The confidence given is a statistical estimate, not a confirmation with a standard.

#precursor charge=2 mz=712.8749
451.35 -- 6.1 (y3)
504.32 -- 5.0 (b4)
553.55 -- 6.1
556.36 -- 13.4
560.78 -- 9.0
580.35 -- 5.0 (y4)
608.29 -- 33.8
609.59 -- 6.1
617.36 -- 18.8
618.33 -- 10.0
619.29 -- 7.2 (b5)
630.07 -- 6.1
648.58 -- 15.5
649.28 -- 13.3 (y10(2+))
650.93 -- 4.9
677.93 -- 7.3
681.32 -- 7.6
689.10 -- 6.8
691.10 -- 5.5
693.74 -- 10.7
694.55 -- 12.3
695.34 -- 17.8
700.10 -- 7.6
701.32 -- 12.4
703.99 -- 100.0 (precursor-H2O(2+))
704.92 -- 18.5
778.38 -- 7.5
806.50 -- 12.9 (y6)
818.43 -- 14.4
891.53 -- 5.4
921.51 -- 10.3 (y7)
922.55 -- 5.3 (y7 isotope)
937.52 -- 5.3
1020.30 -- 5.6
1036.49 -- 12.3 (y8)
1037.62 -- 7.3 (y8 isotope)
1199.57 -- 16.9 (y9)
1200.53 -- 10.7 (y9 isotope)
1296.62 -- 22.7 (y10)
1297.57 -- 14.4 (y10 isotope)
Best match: KPYDDLLELYR
Confidence: 99%
Modifications: none | Formula: C66H101N15O20 | Intensity explained: 48% | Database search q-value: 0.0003 | Source protein: Aminopeptidase (KP509_09G084800, A0A8T2U8N0) | Residues: 758-768 | Measured neutral mass: 1423.735 Da

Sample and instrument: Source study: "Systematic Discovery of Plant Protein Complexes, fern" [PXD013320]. Sample from Ceratopteris richardii. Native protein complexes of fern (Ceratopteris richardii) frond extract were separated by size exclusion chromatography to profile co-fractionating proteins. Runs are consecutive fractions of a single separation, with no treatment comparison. Proteolysis was carried out with trypsin. Measurements were performed with Orbitrap Fusion as the instrument. Low-resolution MS/MS; allow 0.5 m/z on fragment masses.